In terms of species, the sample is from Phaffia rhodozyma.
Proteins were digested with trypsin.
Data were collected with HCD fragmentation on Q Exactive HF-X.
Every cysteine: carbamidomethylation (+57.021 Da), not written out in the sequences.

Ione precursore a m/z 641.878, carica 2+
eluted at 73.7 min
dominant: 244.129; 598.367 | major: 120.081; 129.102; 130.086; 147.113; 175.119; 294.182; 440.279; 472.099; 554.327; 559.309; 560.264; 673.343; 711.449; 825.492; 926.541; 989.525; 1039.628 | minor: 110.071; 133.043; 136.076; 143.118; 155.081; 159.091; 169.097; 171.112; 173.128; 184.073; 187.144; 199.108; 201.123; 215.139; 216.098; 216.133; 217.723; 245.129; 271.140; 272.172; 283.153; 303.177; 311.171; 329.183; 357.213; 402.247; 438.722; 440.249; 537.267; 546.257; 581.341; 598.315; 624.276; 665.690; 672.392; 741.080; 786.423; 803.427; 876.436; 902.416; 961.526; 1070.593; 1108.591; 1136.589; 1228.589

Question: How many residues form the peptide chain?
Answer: Length: 12 residues.

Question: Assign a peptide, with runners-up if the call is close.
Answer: SGVLTNLPVVQR
Est. probability: 0.99

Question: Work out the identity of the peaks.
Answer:
y_5	598.367
b_3	244.129
y_8	926.541
y_7	825.492
y_6	711.449
y_9	1039.628
y_1	175.119
a_3	216.133
y_2	303.177
int. LTN-18	311.171
b_4	357.213
y_3	402.247
int. LTN	329.183
y_5-17	581.341
b_5-18	440.249